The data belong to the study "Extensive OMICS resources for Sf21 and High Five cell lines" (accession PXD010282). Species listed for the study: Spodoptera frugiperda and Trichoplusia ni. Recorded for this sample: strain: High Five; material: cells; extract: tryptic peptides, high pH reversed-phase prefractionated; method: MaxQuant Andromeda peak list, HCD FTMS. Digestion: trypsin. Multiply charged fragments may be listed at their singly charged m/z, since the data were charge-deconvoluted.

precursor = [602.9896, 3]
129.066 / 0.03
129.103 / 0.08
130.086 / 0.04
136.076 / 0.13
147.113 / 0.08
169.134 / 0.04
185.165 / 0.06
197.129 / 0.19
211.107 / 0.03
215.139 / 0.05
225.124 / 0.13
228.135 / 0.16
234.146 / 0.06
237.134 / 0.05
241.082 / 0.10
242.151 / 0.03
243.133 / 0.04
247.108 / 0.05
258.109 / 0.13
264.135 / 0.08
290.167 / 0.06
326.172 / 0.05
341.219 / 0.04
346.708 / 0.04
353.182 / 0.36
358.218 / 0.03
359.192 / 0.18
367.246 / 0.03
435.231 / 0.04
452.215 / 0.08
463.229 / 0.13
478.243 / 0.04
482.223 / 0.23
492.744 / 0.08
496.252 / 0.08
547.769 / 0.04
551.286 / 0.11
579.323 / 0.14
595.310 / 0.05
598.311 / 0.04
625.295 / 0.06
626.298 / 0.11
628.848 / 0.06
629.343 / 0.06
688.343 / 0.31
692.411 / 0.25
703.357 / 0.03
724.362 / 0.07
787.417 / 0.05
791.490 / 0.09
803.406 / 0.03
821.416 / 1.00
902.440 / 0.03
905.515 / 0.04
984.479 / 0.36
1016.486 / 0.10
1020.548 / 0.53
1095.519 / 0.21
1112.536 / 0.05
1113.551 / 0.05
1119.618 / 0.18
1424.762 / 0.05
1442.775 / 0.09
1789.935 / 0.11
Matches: {"PIRPDLVNDVHVSMSK": 0.99}
Molecular formula: C78H131N23O24S
Monoisotopic mass: 1805.9458 Da
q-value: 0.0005
Specificity: one end was not made by the enzyme
Explained peaks:
* 147.113 = y1
* 234.146 = y2
* 452.215 = y4
* 551.286 = y5
* 688.343 = y6
* 787.417 = y7
* 902.440 = y8
* 1016.486 = y9
* 367.246 = b3
* 579.323 = b5
* 290.167 = b5(2+)
* 692.411 = b6
* 346.708 = b6(2+)
* 791.490 = b7
* 905.515 = b8
* 1020.548 = b9
* 1119.618 = b10
* 628.848 = b11(2+)
* 1442.775 = b13
* 129.103 = y1-H2O
* 130.086 = y1-NH3
* 1424.762 = b13-H2O
* 326.172 = int(PDL)